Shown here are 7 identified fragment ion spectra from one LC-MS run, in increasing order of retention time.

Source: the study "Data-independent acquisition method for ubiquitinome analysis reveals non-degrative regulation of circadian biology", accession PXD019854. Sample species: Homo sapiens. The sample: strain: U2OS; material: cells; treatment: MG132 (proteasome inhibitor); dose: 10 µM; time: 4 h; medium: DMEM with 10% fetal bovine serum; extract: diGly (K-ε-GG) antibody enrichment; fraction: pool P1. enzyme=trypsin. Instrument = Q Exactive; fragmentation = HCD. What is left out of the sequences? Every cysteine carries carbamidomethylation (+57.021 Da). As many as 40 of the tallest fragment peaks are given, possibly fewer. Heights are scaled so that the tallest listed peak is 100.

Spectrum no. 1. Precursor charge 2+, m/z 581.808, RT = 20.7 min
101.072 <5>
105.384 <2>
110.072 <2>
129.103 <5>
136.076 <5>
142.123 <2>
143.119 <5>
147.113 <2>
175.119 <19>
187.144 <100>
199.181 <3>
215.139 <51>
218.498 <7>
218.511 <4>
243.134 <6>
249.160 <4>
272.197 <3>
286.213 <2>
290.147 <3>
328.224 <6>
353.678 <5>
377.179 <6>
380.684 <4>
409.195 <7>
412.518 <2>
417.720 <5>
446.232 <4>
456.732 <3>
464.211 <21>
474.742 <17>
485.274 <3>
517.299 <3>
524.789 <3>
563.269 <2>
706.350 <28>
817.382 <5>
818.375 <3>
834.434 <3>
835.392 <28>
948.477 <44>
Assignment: TLLEK(gg)SSDR (confidence 99%)
Calculated monoisotopic mass: 1161.5990 Da; Matched intensity: 81%; Protein: Protein MMS22-like (MMS22L, Q6ZRQ5); Observed mass: 1161.601 Da; Residues whose order the peaks leave open: T1-L2
Peak annotations:
175.119  y1
290.147  y2
377.179  y3
464.211  y4
706.350  y5
353.678  y5(2+)
835.392  y6
948.477  y7
474.742  y7(2+)
215.139  b2
328.224  b3
817.382  y6-H2O
409.195  y6-H2O(2+)
187.144  a2
243.134  LE internal
485.274  LEK(gg) internal

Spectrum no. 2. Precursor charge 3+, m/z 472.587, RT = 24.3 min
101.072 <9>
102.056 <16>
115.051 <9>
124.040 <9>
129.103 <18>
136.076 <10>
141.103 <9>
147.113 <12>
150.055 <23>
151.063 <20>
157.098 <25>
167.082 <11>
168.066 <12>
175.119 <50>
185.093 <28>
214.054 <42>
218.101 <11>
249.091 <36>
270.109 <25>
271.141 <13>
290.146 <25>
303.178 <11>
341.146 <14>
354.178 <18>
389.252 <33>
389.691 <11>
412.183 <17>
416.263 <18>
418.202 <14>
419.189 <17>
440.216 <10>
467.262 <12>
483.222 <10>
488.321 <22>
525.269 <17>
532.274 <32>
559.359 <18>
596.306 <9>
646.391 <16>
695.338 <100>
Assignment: LPGDAAASSSAVK(gg)K (confidence 98%)
Calculated monoisotopic mass: 1414.7416 Da; Matched intensity: 18%; Protein: RNA polymerase I-specific transcription initiation factor RRN3 (RRN3, Q9NYV6); Observed mass: 1414.739 Da; Residues whose order the peaks leave open: L1-A6
Peak annotations:
147.113  y1
389.252  y2
488.321  y3
559.359  y4
646.391  y5
525.269  b6
596.306  b7
129.103  y1-H2O

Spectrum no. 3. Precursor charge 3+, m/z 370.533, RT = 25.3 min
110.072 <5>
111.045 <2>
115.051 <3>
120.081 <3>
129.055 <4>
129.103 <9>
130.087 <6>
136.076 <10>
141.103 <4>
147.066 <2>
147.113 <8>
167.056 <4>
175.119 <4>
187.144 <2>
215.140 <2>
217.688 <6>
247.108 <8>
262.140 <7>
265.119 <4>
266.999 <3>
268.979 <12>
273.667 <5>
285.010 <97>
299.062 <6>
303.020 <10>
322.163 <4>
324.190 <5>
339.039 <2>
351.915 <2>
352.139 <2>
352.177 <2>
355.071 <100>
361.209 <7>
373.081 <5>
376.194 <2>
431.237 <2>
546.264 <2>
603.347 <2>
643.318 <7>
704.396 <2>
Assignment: EYLTK(gg)VDK (confidence 90%)
Calculated monoisotopic mass: 1108.5764 Da; Matched intensity: 15%; Protein: Clathrin heavy chain 1 (CLTC, Q00610); Observed mass: 1108.577 Da; Residues whose order the peaks leave open: E1-L3
Peak annotations:
147.113  y1
262.140  y2
361.209  y3
603.347  y4
704.396  y5
129.103  y1-H2O
130.087  y1-NH3
265.119  a2
136.076  immonium Y

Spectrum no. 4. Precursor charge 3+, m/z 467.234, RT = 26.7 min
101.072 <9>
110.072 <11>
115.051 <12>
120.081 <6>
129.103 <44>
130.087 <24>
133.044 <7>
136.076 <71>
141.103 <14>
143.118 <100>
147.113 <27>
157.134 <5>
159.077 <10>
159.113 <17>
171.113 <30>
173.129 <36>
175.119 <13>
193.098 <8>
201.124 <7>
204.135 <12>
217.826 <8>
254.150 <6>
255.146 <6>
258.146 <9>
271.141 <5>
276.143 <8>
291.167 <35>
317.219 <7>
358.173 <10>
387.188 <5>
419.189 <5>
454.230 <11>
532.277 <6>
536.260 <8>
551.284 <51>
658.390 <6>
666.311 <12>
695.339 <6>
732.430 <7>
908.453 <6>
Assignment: AVTGYK(gg)DPYSGK (confidence 99%)
Calculated monoisotopic mass: 1398.6779 Da; Matched intensity: 76%; Protein: Plectin (PLEC, Q15149); Observed mass: 1398.680 Da; Residues whose order the peaks leave open: A1-V2, T3-G4
Peak annotations:
147.113  y1
204.135  y2
291.167  y3
454.230  y4
551.284  y5
276.143  y5(2+)
666.311  y6
908.453  y7
536.260  y8(2+)
171.113  b2
129.103  y1-H2O
130.087  y1-NH3
254.150  b3-H2O
143.118  a2
159.077  TG internal
173.129  VT-CO internal
201.124  VT internal
258.146  VTG internal
358.173  K(gg)D internal
136.076  immonium Y

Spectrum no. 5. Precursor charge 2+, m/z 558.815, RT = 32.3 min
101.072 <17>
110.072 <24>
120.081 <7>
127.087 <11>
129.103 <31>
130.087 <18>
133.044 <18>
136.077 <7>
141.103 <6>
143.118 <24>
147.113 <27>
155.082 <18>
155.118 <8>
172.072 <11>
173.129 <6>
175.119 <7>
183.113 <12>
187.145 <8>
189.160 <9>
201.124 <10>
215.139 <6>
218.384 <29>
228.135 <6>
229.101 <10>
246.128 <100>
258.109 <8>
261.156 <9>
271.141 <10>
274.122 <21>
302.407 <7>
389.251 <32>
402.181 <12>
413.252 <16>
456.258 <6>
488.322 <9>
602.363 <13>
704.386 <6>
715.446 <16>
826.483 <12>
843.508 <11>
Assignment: CLQLNVK(gg)K (confidence 99%)
Calculated monoisotopic mass: 1115.6121 Da; Matched intensity: 56%; Protein: Probable C-mannosyltransferase DPY19L4 (DPY19L4, Q7Z388); Observed mass: 1115.615 Da; Residues whose order the peaks leave open: C1-L2
Peak annotations:
147.113  y1
389.251  y2
488.322  y3
602.363  y4
715.446  y5
843.508  y6
274.122  b2
402.181  b3
129.103  y1-H2O
130.087  y1-NH3
826.483  y6-NH3
133.044  a1
246.128  a2
228.135  LN internal
456.258  NVK(gg) internal
101.072  immonium Q

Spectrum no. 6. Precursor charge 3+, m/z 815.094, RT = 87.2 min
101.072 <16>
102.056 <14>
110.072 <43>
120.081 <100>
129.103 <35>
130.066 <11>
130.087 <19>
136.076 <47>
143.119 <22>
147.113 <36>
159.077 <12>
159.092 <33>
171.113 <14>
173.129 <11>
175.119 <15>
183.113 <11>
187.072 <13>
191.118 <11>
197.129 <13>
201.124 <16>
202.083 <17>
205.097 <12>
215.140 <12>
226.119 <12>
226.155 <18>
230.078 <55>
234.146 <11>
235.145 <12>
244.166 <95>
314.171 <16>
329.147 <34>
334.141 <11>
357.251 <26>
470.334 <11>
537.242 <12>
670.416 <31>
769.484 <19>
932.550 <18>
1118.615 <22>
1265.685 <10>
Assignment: NDVAHK(gg)QLSAFGEYVAEILPK (confidence 99%)
Calculated monoisotopic mass: 2442.2543 Da; Matched intensity: 86%; Protein: NADH dehydrogenase [ubiquinone] iron-sulfur protein 3, mitochondrial (NDUFS3, O75489); Observed mass: 2442.260 Da; Residues whose order the peaks leave open: N1-D2, A4-H5, K6-A10, G12-E13, A16-E17
Peak annotations:
147.113  y1
244.166  y2
357.251  y3
470.334  y4
670.416  y6
769.484  y7
932.550  y8
1118.615  y10
1265.685  y11
230.078  b2
329.147  b3
537.242  b5
129.103  y1-H2O
130.087  y1-NH3
226.155  y2-H2O
202.083  a2
143.119  VA-CO internal
159.077  SA internal
171.113  VA internal
173.129  LS-CO internal
183.113  LS-H2O internal
187.072  GE internal
201.124  LS internal
205.097  FG internal
314.171  AEI internal
334.141  FGE internal
101.072  immonium Q
102.056  immonium E
110.072  immonium H
120.081  immonium F
136.076  immonium Y

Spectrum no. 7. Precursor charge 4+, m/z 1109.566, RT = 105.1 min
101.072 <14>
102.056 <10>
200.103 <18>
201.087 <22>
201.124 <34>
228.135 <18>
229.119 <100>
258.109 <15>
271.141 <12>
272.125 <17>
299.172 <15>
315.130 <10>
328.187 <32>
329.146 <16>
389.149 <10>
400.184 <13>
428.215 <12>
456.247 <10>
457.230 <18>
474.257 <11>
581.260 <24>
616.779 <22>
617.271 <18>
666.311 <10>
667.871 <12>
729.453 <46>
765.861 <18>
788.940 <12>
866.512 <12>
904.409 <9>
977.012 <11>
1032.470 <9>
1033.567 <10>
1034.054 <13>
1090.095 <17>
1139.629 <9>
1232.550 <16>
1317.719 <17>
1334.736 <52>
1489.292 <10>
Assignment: VEVECSSLQEAVQAAEAGADLVLLDNFK(gg)PEELHPTATVLK (confidence 90%)
Calculated monoisotopic mass: 4434.2265 Da; Matched intensity: 82%; Protein: Nicotinate-nucleotide pyrophosphorylase [carboxylating] (QPRT, Q15274); Observed mass: 4434.235 Da; Residues whose order the peaks leave open: V1-E2, C5-L8, E10-A11, V12-A17, G18-L21, D25-F27, P29-L32, P34-K40
Peak annotations:
729.453  y7
866.512  y8
1334.736  y12
667.871  y12(2+)
788.940  y13(2+)
977.012  y16(2+)
1090.095  y18(2+)
1139.629  y19(2+)
1317.719  y23(2+)
229.119  b2
328.187  b3
457.230  b4
904.409  b8
1032.470  b9
1232.550  b11
201.124  a2
200.103  QA internal
201.087  EA internal
228.135  VQ internal
258.109  QE internal
271.141  QAA internal
272.125  AAE internal
299.172  AVQ internal
315.130  AGAD internal
329.146  QEA internal
389.149  VEC internal
400.184  QAAE internal
428.215  QEAV internal
456.247  LLDN internal
101.072  immonium Q
102.056  immonium E